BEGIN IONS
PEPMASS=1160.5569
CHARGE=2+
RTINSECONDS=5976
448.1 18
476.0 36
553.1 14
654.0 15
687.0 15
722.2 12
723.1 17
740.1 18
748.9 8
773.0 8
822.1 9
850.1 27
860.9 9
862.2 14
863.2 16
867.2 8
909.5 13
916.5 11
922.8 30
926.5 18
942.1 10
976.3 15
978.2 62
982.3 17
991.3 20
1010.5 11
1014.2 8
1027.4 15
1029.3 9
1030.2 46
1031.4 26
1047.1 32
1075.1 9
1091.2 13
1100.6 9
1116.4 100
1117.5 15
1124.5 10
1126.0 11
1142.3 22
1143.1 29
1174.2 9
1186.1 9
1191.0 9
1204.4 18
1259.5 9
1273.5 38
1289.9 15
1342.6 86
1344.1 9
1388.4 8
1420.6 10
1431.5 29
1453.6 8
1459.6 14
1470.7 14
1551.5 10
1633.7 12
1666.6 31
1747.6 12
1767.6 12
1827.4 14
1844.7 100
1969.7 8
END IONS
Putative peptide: [Gln->pyro-Glu]-QNIHPNYQPVVFMDTTTGFK - 0.99
PTMs: cyclisation to pyroglutamate on the N-terminus
Calculated mass: 2319.0994 Da
Mass error: -0.1 ppm
Explained intensity: 56%
Bond coverage: 15 of 19
Precursor neutral mass: 2319.099 Da
Ion assignments:
a4 448.1
b4 476.0
y5 553.1
y6 654.0
b6 687.0
a7 822.1
b7 850.1
y16++ 922.8
b8 978.2
y17++ 991.3
b18++ 1014.2
y9-H2O 1029.3
y9-NH3 1030.2
y9-NH3 iso1 1031.4
y9 1047.1
b9 1075.1
b10 1174.2
b11 1273.5
y12 1342.6
b12 1420.6
y13-NH3 1453.6
y13 1470.7
b13 1551.5
y14 1633.7
b14 1666.6
y15 1747.6
b15 1767.6
y16 1844.7
b17 1969.7

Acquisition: The proteins underwent trypsin digestion. Spectra were recorded on Orbitrap Fusion Lumos using CID fragmentation. MS2 resolution: low (0.5 m/z tolerance).